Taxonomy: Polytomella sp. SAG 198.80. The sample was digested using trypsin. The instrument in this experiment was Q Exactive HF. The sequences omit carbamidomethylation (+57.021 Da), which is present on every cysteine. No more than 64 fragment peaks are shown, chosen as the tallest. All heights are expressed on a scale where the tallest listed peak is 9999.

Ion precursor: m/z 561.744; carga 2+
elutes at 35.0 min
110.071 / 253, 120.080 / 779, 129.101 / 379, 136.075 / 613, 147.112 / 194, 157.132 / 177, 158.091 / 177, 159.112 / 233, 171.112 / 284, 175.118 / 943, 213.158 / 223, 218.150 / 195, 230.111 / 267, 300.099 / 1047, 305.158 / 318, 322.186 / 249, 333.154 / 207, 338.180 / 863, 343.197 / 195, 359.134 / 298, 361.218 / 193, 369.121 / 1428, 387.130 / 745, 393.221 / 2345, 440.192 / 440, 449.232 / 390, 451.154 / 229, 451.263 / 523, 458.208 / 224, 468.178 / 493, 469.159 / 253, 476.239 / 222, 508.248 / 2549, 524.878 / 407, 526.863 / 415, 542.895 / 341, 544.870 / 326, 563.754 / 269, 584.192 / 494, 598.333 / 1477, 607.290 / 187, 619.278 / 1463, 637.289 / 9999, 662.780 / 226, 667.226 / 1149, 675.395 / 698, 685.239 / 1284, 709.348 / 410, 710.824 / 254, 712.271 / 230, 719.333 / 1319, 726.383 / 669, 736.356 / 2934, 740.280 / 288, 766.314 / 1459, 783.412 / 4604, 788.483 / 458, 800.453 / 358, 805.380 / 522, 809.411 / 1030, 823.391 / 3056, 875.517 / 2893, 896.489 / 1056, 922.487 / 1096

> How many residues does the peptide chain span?
Residue count: 10.

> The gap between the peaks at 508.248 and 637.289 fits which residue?
Observed 129.041, residue mass 129.043, matched to glutamate (E).

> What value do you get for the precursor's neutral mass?
The value is 1121.473 Da, the product of (m/z − 1.00728) and 2.

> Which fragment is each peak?
637.289,y5
823.391,y7
736.356,y6
508.248,y4
393.221,y3
619.278,y5-H2O
369.121,b4-H2O
719.333,y6-NH3
300.099,b3
175.118,y1
120.080,immonium F
387.130,b4
805.380,y7-H2O
305.158,y2-NH3
359.134,a4
322.186,y2
158.091,y1-NH3

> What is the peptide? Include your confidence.
(pyro)-QGMSVEDAFR
Confidence in the match: very high, 99%

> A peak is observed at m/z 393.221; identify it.
Ion: y3. m/z: 393.221. Corresponds to the last 3 residues (AFR), charge 1+.